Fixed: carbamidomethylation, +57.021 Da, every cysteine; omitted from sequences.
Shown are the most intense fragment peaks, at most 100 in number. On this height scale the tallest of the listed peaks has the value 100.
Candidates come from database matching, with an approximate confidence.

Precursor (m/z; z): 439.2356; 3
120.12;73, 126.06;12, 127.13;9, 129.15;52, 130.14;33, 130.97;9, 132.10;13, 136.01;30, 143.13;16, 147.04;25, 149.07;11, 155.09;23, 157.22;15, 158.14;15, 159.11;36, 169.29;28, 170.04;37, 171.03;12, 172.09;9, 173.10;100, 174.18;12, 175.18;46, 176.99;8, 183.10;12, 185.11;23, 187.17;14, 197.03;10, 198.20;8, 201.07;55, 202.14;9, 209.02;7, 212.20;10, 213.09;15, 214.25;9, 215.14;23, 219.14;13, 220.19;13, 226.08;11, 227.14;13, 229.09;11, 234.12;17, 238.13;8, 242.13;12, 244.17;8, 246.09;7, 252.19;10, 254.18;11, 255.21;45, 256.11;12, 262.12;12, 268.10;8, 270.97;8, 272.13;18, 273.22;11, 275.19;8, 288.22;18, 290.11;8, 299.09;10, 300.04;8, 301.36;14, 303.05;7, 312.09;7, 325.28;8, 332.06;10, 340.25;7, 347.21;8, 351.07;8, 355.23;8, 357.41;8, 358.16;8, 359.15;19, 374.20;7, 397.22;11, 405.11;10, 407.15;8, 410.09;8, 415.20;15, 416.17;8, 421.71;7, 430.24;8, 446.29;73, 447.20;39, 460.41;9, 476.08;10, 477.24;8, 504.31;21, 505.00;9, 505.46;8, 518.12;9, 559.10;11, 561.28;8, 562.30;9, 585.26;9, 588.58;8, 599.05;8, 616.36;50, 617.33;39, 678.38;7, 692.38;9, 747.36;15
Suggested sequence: AEVFGPVGLSSPR (99%)
Formula: C59H94N16O18
Error: -6.2 ppm
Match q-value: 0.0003
Protein match: Thioredoxin domain-containing protein (AB1Y20_000819, A0AB34K6I6)
Residues: 135-147
Species: Prymnesium parvum
Precursor neutral mass: 1314.685 Da
Stretches of unproven order: A1-E2, V3-G5, G8-L9
Ion assignments: y1 (175.18) | y2 (272.13) | y3 (359.15) | y4 (446.29) | y6 (616.36) | b2 (201.07) | b5 (504.31) | b6++ (301.36) | y2-H2O (254.18) | b2-H2O (183.10) | a2 (173.10) | imm. F (120.12)

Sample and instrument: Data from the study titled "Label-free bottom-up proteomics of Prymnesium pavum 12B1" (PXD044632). The sample was prepared from Prymnesium parvum. The sample: strain: 12B1; material: lyophilized cell pellet; extract: tryptic peptides (urea/SDS lysate). Cleavage enzyme: trypsin. Mass spectrometer: Orbitrap Fusion. Fragmentation method: HCD. The fragment scans are low resolution (about ±0.5 m/z).